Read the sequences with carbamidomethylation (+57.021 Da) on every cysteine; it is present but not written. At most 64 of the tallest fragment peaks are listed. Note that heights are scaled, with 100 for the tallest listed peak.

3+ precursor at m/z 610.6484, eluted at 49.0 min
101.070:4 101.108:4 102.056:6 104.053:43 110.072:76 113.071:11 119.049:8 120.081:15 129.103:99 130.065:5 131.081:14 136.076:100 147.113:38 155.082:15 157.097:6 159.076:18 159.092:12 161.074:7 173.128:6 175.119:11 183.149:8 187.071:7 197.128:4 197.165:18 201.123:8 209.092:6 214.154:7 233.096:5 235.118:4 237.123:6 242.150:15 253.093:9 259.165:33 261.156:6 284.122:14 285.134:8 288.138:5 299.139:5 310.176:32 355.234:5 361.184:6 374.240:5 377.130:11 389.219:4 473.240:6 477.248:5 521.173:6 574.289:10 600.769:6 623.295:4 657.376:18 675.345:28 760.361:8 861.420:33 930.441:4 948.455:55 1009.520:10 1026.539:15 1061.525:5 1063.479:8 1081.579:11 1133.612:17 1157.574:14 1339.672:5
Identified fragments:
| m/z | ion |
|---|---|
| 136.076 | imm(Y) |
| 129.103 | y1-H2O |
| 110.072 | imm(H) |
| 948.455 | y8 |
| 104.053 | imm(M) |
| 147.113 | y1 |
| 861.420 | y7 |
| 310.176 | y2 |
| 1026.539 | b9 |
| 120.081 | imm(F) |
| 242.150 | internal IQ |
| 1157.574 | b10 |
| 574.289 | y4 |
| 1009.520 | b9-NH3 |
| 253.093 | internal HD |
| 201.123 | internal VT |
| 1063.479 | y9 |
| 285.134 | internal FH |
| 214.154 | internal IQ-CO |
| 600.769 | y10++ |
| 473.240 | y3 |
| 237.123 | y3++ |
| 173.128 | internal VT-CO |
| 355.234 | internal IQL |
| 1339.672 | b12-H2O |
| 101.108 | a1 |
| 101.070 | imm(Q) |
| 930.441 | y8-H2O |
| 389.219 | internal QLF |
Likeliest peptide: KIQLFHDSGMVTYYK (secure, 99%)
Modified residues: none; Molecular formula: C85H128N20O23S; Precursor error: +2.8 ppm; Matched intensity: 65%; Backbone bonds with an ion: 10 of 14; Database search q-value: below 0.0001; Neutral mass: 1828.923 Da; Stretches of unproven order: K1-F5
Probable second peptide in the scan: VGMEPGEPIEHPWLNK, 3+, precursor 611.64. Ions: b2 157.097, y2 261.156, b3 288.138, y3 374.240, y5 657.376, y9 1133.612

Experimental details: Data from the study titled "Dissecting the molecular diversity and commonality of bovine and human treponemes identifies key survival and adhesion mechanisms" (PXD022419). The sample: material: cell pellet. Cleaved with trypsin. Spectra from Q Exactive.